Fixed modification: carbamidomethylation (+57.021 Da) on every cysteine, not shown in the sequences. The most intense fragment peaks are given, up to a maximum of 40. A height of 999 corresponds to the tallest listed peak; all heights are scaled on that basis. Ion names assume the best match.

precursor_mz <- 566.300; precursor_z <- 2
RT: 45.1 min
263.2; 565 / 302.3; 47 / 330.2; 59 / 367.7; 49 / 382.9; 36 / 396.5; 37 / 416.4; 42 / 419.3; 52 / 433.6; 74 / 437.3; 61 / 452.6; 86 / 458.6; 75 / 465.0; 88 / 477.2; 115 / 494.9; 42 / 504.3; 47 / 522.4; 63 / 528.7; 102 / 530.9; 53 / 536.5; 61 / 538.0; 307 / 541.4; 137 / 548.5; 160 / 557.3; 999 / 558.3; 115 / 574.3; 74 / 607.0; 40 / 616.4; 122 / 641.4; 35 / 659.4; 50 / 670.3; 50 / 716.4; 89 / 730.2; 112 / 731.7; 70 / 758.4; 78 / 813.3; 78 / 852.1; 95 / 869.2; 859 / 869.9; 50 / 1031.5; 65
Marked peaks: {"263.2": "y2", "574.3": "y5", "659.4": "b6", "869.2": "b8", "670.3": "y6-H2O", "541.4": "b5-NH3", "641.4": "b6-H2O", "416.4": "a4", "557.3": "parent-H2O++"}
ID: VCALNTPIPF
Match confidence: 40%
Other possibilities: none
Precursor neutral mass: 1130.585 Da

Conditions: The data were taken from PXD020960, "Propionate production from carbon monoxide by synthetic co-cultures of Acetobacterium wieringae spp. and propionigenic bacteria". Species in the dataset: Acetobacterium wieringae and Anaerotignum neopropionicum DSM 3847. Sample details: strain: Acetobacterium wieringae strain JM + Anaerotignum neopropionicum DSM 3847; material: cell pellet; treatment: carbon monoxide with 20 mM acetate; medium: basal medium with 1 mM formate, 0.1 g/L yeast extract, 20 mM acetate, CO/N2/CO2 (50:30:20) headspace; time: day 15; extract: SDS lysate, in-gel trypsin digest; fraction: gel slice 3. Proteolysis: trypsin. Instrument used: LTQ Orbitrap. Fragmentation used: CID. Fragment m/z values are accurate only to about 0.5.